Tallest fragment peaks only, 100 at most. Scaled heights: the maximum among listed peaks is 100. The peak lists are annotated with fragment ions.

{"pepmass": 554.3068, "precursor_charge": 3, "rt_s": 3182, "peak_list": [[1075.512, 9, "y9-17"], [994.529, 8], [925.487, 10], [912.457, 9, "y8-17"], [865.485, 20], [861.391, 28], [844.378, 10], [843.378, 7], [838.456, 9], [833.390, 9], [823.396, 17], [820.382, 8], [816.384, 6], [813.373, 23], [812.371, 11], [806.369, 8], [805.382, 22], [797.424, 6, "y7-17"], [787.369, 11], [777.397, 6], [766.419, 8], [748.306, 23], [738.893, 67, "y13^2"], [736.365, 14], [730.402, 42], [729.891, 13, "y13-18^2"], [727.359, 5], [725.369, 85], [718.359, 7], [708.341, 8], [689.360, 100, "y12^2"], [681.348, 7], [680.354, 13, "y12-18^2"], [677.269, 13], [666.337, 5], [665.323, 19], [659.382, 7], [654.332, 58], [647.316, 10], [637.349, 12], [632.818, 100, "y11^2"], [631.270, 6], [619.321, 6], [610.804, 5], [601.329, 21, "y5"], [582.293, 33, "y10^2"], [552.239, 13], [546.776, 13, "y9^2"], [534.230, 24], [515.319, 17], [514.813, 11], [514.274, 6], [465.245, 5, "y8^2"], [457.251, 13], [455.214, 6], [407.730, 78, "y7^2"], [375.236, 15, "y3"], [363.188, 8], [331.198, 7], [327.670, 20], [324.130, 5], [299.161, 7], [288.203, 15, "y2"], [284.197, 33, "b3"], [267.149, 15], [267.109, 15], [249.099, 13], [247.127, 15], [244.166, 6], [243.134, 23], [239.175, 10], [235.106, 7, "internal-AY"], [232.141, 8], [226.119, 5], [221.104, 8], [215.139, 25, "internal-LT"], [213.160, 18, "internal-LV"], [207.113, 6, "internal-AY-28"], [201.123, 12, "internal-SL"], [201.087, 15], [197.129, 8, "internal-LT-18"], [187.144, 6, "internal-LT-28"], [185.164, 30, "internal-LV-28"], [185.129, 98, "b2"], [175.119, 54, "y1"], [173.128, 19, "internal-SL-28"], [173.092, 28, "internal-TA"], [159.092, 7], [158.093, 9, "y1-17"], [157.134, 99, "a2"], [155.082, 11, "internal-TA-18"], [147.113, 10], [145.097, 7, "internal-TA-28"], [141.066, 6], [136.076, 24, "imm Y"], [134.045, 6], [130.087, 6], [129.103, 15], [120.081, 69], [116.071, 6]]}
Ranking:
1) ALVLTAYDGRPESLR (99%)
Modified residues: none
Chemical formula: C73H121N21O23
Calculated mass: 1659.8944 Da
Intensity explained: 51%
Bonds covered: 11 of 14
Protein's organism: Myxococcus xanthus
Measured neutral mass: 1659.899 Da

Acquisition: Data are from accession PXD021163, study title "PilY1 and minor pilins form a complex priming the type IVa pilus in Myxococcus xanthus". Source organism: Myxococcus xanthus DK 1622. Proteolysis: trypsin. Measured on Q Exactive.